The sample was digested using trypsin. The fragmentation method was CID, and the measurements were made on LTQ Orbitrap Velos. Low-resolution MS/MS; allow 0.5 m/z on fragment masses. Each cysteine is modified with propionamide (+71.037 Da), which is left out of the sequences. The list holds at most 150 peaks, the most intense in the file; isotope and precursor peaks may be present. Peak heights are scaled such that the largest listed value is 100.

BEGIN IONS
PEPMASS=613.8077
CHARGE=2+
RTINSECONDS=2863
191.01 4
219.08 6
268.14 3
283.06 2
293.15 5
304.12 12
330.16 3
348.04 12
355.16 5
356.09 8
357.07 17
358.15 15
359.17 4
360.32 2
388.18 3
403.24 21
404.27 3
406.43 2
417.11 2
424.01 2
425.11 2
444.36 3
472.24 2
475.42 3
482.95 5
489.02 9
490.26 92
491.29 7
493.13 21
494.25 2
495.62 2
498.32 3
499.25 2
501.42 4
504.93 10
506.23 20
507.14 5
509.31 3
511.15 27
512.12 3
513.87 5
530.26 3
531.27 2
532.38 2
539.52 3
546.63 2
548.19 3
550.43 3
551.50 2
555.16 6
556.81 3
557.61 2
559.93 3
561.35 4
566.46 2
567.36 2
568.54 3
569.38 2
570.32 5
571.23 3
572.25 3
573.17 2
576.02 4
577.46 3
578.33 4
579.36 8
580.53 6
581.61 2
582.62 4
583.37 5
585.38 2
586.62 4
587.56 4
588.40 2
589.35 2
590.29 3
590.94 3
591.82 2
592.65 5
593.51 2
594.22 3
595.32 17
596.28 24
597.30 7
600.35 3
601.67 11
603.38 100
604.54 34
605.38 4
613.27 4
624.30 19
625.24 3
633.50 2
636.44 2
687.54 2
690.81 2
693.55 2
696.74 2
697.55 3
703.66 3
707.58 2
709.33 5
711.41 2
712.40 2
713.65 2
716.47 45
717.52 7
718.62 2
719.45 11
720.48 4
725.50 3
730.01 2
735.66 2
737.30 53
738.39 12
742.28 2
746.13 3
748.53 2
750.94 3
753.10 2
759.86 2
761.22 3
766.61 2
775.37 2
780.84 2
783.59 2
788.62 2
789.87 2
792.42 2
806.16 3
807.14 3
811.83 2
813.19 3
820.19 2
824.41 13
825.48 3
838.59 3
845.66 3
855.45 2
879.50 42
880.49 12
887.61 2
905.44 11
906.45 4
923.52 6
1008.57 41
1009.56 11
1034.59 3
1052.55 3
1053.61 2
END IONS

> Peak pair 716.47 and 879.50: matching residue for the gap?
Peak-to-peak difference 163.03; matches tyrosine (Y), residue mass 163.06.

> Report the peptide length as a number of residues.
The peptide has 10 residues.

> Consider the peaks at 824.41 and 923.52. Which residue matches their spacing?
The peaks are 99.11 apart, matching valine (V) with residue mass 99.07.

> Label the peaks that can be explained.
y2 (304.12), y3 (403.24), y4 (490.26), y5 (603.38), y6 (716.47), y7 (879.50), y8 (1008.57), y8^2 (504.93), b2 (219.08), b3 (348.04), b4 (511.15), b5 (624.30), b6 (737.30), b7 (824.41), b8 (923.52), b9 (1052.55), y5-H2O (585.38), b3-H2O (330.16), b4-H2O (493.13), b6-H2O (719.45), b8-H2O (905.44), a5 (596.28), y3 isotope (404.27), y4 isotope (491.29), b4-H2O isotope (494.25), b4 isotope (512.12), y5 isotope (604.54), b5 isotope (625.24), y6 isotope (717.52), b6-H2O isotope (720.48), b6 isotope (738.39), b7 isotope (825.48), y7 isotope (880.49), b8-H2O isotope (906.45), y8 isotope (1009.56), b9 isotope (1053.61)

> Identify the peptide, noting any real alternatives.
SMEYIISVER - 99%

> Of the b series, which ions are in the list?
b2, b3, b4, b5, b6, b7, b8 and b9.